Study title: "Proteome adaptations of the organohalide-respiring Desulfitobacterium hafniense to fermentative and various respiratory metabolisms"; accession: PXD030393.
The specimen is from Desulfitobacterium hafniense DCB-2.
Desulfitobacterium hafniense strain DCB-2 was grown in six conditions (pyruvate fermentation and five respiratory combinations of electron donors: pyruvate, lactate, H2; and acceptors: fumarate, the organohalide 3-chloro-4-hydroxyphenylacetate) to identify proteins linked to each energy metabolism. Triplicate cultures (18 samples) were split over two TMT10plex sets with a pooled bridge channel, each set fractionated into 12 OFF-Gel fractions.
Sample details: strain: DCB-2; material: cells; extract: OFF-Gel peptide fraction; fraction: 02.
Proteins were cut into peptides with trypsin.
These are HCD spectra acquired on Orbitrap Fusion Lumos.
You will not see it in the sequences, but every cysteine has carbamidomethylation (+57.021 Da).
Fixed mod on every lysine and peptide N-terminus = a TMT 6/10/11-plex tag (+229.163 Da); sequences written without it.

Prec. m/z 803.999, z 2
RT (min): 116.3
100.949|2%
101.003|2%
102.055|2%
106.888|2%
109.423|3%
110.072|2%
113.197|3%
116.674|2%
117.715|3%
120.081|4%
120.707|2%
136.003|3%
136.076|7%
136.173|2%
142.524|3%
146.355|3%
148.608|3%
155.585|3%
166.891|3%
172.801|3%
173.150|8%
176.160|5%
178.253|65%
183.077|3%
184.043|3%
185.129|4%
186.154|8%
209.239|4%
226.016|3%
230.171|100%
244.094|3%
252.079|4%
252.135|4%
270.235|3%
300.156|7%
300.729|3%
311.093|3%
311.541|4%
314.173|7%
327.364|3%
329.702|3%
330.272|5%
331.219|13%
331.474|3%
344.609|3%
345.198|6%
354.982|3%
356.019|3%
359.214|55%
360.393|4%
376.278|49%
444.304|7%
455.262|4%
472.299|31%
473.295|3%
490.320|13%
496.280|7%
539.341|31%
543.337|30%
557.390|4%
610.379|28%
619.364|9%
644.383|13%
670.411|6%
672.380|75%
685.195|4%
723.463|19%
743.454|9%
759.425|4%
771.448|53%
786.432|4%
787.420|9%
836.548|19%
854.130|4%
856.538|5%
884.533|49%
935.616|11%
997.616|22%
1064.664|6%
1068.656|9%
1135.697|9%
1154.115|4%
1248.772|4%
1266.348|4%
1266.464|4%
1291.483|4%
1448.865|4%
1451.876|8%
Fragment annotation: 376.278 y1; 539.341 y2; 610.379 y3; 723.463 y4; 836.548 y5; 935.616 y6; 1064.664 y7; 1135.697 y8; 1248.772 y9; 359.214 b1; 472.299 b2; 543.337 b3; 672.380 b4; 771.448 b5; 884.533 b6; 997.616 b7; 1068.656 b8; 331.219 a1; 444.304 a2; 644.383 a4; 743.454 a5; 856.538 a6; 185.129 LA internal; 300.156 AEV internal; 314.173 LAE internal; 102.055 imm E; 136.076 imm Y; 230.171 tag ion
Peptide: ELAEVLLAYK
ID confidence: 0.99
Elemental formula: C70[13C]8H129N13[15N]2O20; Monoisotopic mass: 1605.9747 Da; Explained intensity: 69%; Cleavages seen: 9 of 9; Precursor neutral mass: 1605.983 Da; Order not fixed by the main ion series: none